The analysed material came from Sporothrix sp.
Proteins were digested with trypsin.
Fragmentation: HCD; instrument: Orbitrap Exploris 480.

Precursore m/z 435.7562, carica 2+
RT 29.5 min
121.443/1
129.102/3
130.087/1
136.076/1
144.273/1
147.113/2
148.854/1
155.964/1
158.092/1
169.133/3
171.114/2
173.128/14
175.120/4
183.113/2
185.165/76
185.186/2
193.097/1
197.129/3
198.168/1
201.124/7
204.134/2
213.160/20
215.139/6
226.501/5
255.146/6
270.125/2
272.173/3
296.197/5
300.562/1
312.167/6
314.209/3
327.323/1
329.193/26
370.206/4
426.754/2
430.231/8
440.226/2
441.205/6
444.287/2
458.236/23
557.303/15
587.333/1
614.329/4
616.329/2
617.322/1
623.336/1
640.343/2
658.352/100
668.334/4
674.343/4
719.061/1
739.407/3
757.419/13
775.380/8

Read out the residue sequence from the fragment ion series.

The precursor at m/z 435.7562 with charge 2+ has a neutral mass of 869.498 Da.

Start at 19.018 (water plus a proton) and follow the y series from the C-terminus:
y1 175.120: +156.102 = R
y2 272.173: +97.053 = P
y3 329.193: +57.020 = G
y4 458.236: +129.043 = E
y5 557.303: +99.067 = V
y6 658.352: +101.049 = T
y7 757.419: +99.067 = V
The whole peptide (MH+) lies 113.09 above the last y ion, matching L/I

b series | from N-terminus | start H+ (1.007):
b2 213.160: +212.153 = maybe L/I + V; order not shown
b3 314.209: +101.049 = T

The matched peptide reads LVTVEGPR and has a calculated mass of 869.497 Da. The ladders do not distinguish L from I.

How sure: high, 99%
Fragment assignments: 175.120 y1+, 272.173 y2+, 329.193 y3+, 458.236 y4+, 557.303 y5+, 658.352 y6+, 757.419 y7+, 213.160 b2+, 314.209 b3+, 158.092 y1-NH3+, 255.146 y2-NH3+, 312.167 y3-NH3+, 440.226 y4-H2O+, 441.205 y4-NH3+, 640.343 y6-H2O+, 739.407 y7-H2O+, 370.206 y7-H2O++, 296.197 b3-H2O+, 185.165 a2+, 426.754 p-H2O++, 173.128 internal VT-CO, 183.113 internal VT-H2O, 201.124 internal VT